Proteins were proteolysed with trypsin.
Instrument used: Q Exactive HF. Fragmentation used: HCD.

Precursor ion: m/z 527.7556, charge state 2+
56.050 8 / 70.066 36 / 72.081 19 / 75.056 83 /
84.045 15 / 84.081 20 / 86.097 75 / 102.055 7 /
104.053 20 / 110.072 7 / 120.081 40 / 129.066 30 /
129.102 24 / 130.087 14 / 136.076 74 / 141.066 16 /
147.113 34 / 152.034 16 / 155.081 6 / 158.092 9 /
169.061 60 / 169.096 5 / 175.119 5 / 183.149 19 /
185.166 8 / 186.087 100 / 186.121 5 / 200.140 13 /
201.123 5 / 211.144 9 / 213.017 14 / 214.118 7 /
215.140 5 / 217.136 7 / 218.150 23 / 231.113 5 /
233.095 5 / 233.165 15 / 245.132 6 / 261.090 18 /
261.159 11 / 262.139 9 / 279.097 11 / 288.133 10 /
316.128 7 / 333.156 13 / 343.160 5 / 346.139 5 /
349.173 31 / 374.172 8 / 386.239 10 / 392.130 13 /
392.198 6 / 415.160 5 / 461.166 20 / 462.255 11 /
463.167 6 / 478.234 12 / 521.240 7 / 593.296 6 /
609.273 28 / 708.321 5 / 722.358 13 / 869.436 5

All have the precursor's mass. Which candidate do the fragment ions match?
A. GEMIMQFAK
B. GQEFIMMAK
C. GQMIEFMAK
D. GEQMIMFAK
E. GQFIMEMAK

Best fit: E
Matched b and y ions per candidate: 2 for A, 4 for B, 4 for C, 2 for D and 7 for E.

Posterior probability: 0.99
Fragment matches: 147.113 y1, 218.150 y2, 478.234 y4, 609.273 y5, 722.358 y6, 186.087 b2, 333.156 b3, 129.102 y1-H2O, 130.087 y1-NH3, 200.140 y2-H2O, 201.123 y2-NH3, 169.061 b2-NH3, 316.128 b3-NH3, 158.092 a2, 217.136 internal IM-CO, 233.095 internal ME-CO, 233.165 internal FI-CO, 245.132 internal IM, 261.090 internal ME, 261.159 internal FI, 374.172 internal IME, 392.130 internal MEM, 392.198 internal FIM, 463.167 internal MEMA, 521.240 internal FIME, 84.045 imm E-H2O, 84.081 imm K-NH3, 86.097 imm L/I, 102.055 imm E, 104.053 imm M, 120.081 imm F